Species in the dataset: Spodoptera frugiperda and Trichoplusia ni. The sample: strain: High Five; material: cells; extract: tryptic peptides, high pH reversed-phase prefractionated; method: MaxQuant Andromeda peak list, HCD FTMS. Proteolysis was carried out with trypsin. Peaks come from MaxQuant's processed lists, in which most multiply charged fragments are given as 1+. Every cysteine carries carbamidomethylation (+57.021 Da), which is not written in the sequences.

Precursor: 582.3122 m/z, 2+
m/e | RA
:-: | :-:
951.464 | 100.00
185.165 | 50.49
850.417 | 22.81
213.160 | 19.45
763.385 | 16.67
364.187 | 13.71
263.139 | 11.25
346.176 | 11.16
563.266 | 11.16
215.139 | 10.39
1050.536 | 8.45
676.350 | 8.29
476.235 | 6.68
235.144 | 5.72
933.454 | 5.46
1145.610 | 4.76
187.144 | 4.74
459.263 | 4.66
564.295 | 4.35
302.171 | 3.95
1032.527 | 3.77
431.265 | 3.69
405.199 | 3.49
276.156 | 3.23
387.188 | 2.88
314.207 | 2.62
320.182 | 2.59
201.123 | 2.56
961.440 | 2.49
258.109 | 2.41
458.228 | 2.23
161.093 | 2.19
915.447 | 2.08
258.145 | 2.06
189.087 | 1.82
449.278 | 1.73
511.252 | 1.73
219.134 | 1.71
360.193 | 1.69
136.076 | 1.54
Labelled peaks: 276.16 is y2; 405.20 is y3; 476.24 is y4; 563.27 is y5; 676.35 is y6; 763.39 is y7; 850.42 is y8; 951.46 is y9; 1050.54 is y10; 213.16 is b2; 314.21 is b3; 258.15 is y2-H2O; 387.19 is y3-H2O; 458.23 is y4-H2O; 933.45 is y9-H2O; 1032.53 is y10-H2O; 185.17 is a2; 161.09 is TS-CO internal; 189.09 is TS internal; 201.12 is VT internal
Top hit: LVTSSLSAEEK, probability 0.99
PTMs: none; Molecular formula: C49H86N12O20; Monoisotopic mass: 1162.6081 Da; Share of listed intensity explained: 74%; Protein's organism: Trichoplusia ni; Order taken from the database: E10-K11